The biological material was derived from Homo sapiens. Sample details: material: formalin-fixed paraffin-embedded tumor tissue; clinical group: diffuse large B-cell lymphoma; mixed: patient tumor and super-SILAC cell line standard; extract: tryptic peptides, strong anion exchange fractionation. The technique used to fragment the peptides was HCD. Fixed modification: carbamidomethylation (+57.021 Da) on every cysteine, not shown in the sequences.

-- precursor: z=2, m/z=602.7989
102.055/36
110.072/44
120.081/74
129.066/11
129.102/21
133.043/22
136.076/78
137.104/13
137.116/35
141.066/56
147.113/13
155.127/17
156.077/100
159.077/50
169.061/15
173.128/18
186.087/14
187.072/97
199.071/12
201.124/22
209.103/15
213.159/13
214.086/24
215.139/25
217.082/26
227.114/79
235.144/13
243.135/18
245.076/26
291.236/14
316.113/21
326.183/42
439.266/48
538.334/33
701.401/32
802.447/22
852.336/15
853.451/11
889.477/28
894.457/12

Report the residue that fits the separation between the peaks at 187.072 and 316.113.
The spacing of 129.041 matches glutamate (E), whose residue mass is 129.043.

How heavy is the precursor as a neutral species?
The neutral mass is 1203.583 Da, from (m/z − 1.00728) × 2.

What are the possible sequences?
ADESTYVLVAH 99%

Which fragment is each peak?
102.055 -> Imm-E, 110.072 -> Imm-H, 136.076 -> Imm-Y, 156.077 -> y1, 159.077 -> a2, 169.061 -> b2-H2O, 187.072 -> b2, 199.071 -> int ES-H2O, 209.103 -> y2-H2O, 213.159 -> int VL, 217.082 -> int ES, 227.114 -> y2, 245.076 -> int DE, 316.113 -> b3, 326.183 -> y3, 439.266 -> y4, 538.334 -> y5, 701.401 -> y6, 802.447 -> y7, 889.477 -> y8

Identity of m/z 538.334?
The ion at m/z 538.334 is y5, corresponding to the last 5 residues (VLVAH), charge 1+.

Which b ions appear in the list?
b2 and b3.

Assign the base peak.
Peak at m/z 156.077, assigned y1: the last residue (H), charge 1+.